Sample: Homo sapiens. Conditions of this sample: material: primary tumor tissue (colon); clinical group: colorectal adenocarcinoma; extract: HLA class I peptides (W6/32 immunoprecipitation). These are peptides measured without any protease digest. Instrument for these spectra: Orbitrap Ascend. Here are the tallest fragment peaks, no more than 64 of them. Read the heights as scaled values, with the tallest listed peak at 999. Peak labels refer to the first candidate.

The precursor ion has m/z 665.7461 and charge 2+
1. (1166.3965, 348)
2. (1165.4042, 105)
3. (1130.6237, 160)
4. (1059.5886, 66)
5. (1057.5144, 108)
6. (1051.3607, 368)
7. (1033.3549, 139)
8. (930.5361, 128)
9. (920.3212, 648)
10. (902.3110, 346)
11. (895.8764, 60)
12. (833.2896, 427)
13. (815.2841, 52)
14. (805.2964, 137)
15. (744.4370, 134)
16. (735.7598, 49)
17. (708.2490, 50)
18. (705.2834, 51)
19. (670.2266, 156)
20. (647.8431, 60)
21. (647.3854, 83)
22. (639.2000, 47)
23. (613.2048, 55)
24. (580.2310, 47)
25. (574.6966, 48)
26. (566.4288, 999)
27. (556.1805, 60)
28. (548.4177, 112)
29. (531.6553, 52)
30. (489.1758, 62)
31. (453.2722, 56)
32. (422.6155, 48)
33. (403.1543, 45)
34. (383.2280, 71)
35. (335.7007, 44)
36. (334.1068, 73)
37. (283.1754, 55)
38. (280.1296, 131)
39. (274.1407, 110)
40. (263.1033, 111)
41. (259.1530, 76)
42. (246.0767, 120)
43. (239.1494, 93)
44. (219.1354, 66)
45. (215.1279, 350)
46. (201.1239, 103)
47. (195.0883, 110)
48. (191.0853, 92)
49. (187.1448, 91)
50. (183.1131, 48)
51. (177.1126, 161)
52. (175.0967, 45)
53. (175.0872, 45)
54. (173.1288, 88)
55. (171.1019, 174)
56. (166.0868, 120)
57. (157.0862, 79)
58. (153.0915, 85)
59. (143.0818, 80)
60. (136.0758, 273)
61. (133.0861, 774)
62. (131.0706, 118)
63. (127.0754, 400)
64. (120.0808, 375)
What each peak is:
166.0868,y1+
280.1296,y2+
195.0883,b2+
556.1805,b5+
613.2048,b6+
670.2266,b7+
833.2896,b8+
920.3212,b9+
1051.3607,b10+
1165.4042,b11+
263.1033,y2-NH3+
815.2841,b8-H2O+
902.3110,b9-H2O+
1033.3549,b10-H2O+
574.6966,b11-NH3++
805.2964,a8+
120.0808,imm(F)
136.0758,imm(Y)
Match: GHMDDGGYSMNF
Match confidence: 99%
Mods: none | Elemental formula: C55H75N15O20S2